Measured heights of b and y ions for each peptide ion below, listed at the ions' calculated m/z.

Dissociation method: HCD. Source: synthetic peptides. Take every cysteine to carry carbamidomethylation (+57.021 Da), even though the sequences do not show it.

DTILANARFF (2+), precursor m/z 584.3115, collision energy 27
166.086[10] (y1), 217.082[22] (b2), 313.155[12] (y2), 330.166[36] (b3), 419.732[3] (y7^2+), 443.250[14] (b4), 469.256[7] (y3), 476.274[7] (y8^2+),
514.287[5] (b5), 540.293[11] (y4), 654.336[46] (y5), 725.373[100] (y6), 838.457[80] (y7), 855.468[7] (b8), 951.541[13] (y8), 1002.537[2] (b9)

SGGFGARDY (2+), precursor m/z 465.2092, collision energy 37
145.061[27] (b2), 182.081[8] (y1), 202.082[19] (b3), 297.108[2] (y2), 364.672[3] (y6^2+), 453.209[5] (y3), 524.246[11] (y4), 581.268[100] (y5),
728.336[16] (y6), 785.358[23] (y7), 842.379[13] (y8)

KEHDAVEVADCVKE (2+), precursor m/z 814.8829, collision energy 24
258.145[12] (b2), 276.155[54] (y2), 395.204[21] (b3), 510.231[25] (b4), 535.254[34] (y4), 581.268[18] (b5), 627.775[26] (b11^2+), 650.281[23] (y5),
677.309[35] (b12^2+), 680.336[32] (b6), 686.314[63] (y12^2+), 721.319[25] (y6), 741.356[100] (b13^2+), 750.835[44] (y13^2+), 809.379[25] (b7), 820.387[14] (y7),
908.447[23] (b8), 949.430[28] (y8), 979.484[21] (b9), 1048.498[18] (y9), 1094.511[18] (b10), 1119.535[28] (y10), 1234.562[19] (y11), 1254.542[10] (b11),
1353.610[33] (b12)

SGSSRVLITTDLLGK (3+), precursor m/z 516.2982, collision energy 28
145.061[16] (b2), 147.113[10] (y1), 204.134[19] (y2), 232.093[3] (b3), 238.117[2] (b5^2+), 287.651[9] (b6^2+), 317.218[15] (y3), 323.692[4] (y6^2+),
344.193[20] (b7^2+), 374.216[10] (y7^2+), 400.735[5] (b8^2+), 430.302[16] (y4), 430.758[2] (y8^2+), 451.259[6] (b9^2+), 475.226[11] (b5), 545.329[27] (y5),
574.294[33] (b6), 614.885[3] (y11^2+), 646.377[51] (y6), 658.401[14] (y12^2+), 687.378[94] (b7), 701.917[60] (y13^2+), 730.428[32] (y14^2+), 747.425[100] (y7),
800.462[33] (b8), 860.509[28] (y8), 901.510[3] (b9), 1117.585[1] (b11)

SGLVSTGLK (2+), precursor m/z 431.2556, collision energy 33
145.061[13] (b2), 147.113[16] (y1), 258.145[30] (b3), 260.197[8] (y2), 317.218[20] (y3), 357.213[2] (b4), 418.266[22] (y4), 505.298[97] (y5),
604.366[100] (y6), 717.451[15] (y7), 774.472[14] (y8)

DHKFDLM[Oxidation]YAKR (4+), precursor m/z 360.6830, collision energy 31
175.119[85] (y1), 187.629[6] (y3^2+), 253.093[85] (b2), 264.632[6] (b4^2+), 269.161[21] (y4^2+), 303.214[77] (y2), 322.145[19] (b5^2+), 342.679[23] (y5^2+),
374.251[100] (y3), 378.687[17] (b6^2+), 381.188[13] (b3), 399.221[12] (y6^2+), 456.734[7] (y7^2+), 528.257[22] (b4), 530.268[6] (y8^2+), 537.314[91] (y4),
643.283[10] (b5), 684.350[12] (y5), 756.367[4] (b6)

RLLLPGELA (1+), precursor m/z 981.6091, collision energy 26
270.192[6] (b2), 383.277[14] (b3), 486.256[65] (y5), 496.361[59] (b4), 599.340[11] (y6), 650.435[7] (b6), 779.477[100] (b7), 892.561[53] (b8)

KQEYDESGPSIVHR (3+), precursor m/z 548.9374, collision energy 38
156.593[5] (y2^2+), 175.119[54] (y1), 206.127[3] (y3^2+), 257.161[8] (b2), 262.669[2] (y4^2+), 306.185[3] (y5^2+), 312.178[41] (y2), 332.650[2] (b5^2+),
354.711[34] (y6^2+), 383.222[9] (y7^2+), 386.203[12] (b3), 411.246[80] (y3), 426.738[2] (y8^2+), 524.330[48] (y4), 548.773[3] (y10^2+), 549.267[15] (b4),
611.362[100] (y5), 664.294[31] (b5), 708.415[51] (y6), 765.437[27] (y7), 793.336[11] (b6), 852.469[15] (y8), 880.368[2] (b7), 937.390[10] (b8),
981.511[4] (y9), 1096.538[3] (y10), 1121.475[2] (b10), 1259.601[1] (y11)